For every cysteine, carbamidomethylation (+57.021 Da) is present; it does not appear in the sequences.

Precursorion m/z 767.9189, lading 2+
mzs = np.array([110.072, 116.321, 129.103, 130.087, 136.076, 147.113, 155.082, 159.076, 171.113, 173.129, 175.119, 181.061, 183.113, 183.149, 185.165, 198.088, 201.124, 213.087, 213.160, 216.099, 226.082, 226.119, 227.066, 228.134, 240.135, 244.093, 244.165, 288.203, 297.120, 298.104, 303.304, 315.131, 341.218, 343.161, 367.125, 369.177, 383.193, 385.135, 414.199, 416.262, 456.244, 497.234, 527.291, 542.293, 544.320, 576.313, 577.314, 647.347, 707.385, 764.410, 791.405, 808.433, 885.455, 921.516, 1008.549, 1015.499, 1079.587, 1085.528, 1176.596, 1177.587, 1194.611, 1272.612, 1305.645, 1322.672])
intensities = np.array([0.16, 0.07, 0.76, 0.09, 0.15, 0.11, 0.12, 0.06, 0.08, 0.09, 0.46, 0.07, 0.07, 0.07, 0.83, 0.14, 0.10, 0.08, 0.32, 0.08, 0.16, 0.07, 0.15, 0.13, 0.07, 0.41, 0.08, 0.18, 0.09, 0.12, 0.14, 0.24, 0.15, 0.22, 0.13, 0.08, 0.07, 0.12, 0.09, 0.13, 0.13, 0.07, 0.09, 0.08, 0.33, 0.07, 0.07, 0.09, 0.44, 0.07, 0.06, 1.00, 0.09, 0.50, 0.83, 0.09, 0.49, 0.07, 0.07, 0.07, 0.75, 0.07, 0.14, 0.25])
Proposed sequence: IVQDASLTYQQLR [near certain]
Modifications: none
Molecular formula: C67H111N19O22
Precursor mass error: +5.3 ppm
Backbone bonds with an ion: 11 of 12
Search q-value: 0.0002
Source protein: Envoplakin (Evpl, Q9D952)
Protein positions: 744-756
Neutral mass: 1533.823 Da
Matched peaks:
y1 175.12
y2 288.20
y3 416.26
y4 544.32
y5 707.39
y6 808.43
y7 921.52
y8 1008.55
y9 1079.59
y10 1194.61
y11 1322.67
b2 213.16
b3 341.22
b4 456.24
y6-NH3 791.41
y10-H2O 1176.60
y10-NH3 1177.59
y11-NH3 1305.65
a2 185.17
internal AS 159.08
internal SL-CO 173.13
internal SL-H2O 183.11
internal SL 201.12
internal QD-CO 216.10
internal VQ 228.13
internal QD 244.09
internal QDA 315.13
internal VQD 343.16
internal VQDA 414.20
immonium Y 136.08

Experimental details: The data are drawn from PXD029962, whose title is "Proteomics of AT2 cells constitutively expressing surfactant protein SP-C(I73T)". The specimen is from Mus musculus. Recorded for this sample: strain: C57BL/6J; material: isolated lung alveolar type 2 cells; genotype: Sftpc I73T knock-in with Emc3 deletion in AT2 cells (I73T/CreERT;Emc3 flox/flox). Digested with trypsin. Mass spectrometer: Q Exactive HF. Fragmentation method: HCD.